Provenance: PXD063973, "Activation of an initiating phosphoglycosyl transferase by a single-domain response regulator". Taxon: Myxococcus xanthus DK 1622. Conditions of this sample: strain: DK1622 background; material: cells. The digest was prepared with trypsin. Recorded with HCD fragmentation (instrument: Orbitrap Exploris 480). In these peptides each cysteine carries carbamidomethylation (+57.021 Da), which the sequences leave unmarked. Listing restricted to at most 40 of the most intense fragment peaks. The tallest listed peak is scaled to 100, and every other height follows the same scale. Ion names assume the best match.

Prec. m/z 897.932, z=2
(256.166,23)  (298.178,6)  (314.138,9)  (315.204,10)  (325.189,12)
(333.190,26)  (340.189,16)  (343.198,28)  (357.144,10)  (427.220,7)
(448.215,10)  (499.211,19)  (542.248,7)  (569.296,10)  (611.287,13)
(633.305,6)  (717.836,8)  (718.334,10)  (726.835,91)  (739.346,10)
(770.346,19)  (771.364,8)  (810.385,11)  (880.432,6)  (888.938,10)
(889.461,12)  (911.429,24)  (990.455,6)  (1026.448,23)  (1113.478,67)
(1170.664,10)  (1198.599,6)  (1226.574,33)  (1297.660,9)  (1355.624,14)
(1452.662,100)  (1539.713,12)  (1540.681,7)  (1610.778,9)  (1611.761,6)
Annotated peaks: 333.190: y3 +GTR | 448.215: y4 +D | 611.287: y5 +Y | 739.346: y6 +Q | 810.385: y7 +A | 911.429: y8 +T | 1026.448: y9 +D | 1113.478: y10 +S | 1226.574: y11 +L | 1355.624: y12 +E | 1452.662: y13 +P | 726.835: y13++ | 1539.713: y14 +S | 770.346: y14++ | 256.166: b3 +LAA | 343.198: b4 +S | 569.296: b6 +PE | 717.836: y13-H2O++ | 718.334: y13-NH3++ | 325.189: b4-H2O | 315.204: a4 | 888.938: precursor-H2O++ | 314.138: internal-SPE | 340.189: internal-PEL | 427.220: internal-SPEL | 542.248: internal-PELSD
Top candidate: LAASPELSDTAQYDGTR
Confidence: confident, 99%
PTMs: none; Calculated mass: 1793.8432 Da; Intensity explained: 84%; Backbone bonds with an ion: 12 of 16; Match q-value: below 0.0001; From protein: Metallo-beta-lactamase family protein (MXAN_1578, Q1DBZ3); Protein positions: 305-321; Observed mass: 1793.849 Da